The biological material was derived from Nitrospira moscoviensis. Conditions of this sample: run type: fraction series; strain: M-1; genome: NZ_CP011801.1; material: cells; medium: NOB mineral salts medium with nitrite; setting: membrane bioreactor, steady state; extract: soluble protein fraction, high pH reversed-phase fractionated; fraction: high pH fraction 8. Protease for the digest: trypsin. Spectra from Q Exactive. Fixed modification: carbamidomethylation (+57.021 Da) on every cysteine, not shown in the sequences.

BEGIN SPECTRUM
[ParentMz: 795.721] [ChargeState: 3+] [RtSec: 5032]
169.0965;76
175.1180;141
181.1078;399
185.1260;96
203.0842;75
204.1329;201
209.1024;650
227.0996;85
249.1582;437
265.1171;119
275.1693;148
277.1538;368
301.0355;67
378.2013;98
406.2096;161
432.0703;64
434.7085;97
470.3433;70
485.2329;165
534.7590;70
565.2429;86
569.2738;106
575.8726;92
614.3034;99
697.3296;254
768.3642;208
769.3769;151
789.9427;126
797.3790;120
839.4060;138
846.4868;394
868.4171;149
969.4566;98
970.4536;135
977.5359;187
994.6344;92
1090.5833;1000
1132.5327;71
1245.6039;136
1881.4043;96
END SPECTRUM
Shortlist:
- LYTPAVREDEAVAMAAGAYMAGK (confidence 99%)
Mods: none | Chemical formula: C104H165N27O33S2 | Share of listed intensity explained: 34% | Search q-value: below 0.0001 | Protein match: Sulfopyruvate decarboxylase, alpha subunit (comD, A0A0K2G8W0) | Residues: 39-61 | Measured neutral mass: 2384.141 Da | Residues the ladder does not order: L1-Y2, P4-A11, V12-A13, G17-A18, G22-K23
Annotation: 249.1582 (a2+), 277.1538 (b2+), 697.3296 (y7+), 768.3642 (y8+), 204.1329 (y2+), 406.2096 (y4+), 275.1693 (y3+), 839.4060 (y9+), 1245.6039 (b11+), 970.4536 (y10+), 569.2738 (y5+), 614.3034 (b11-H2O++), 378.2013 (b3+)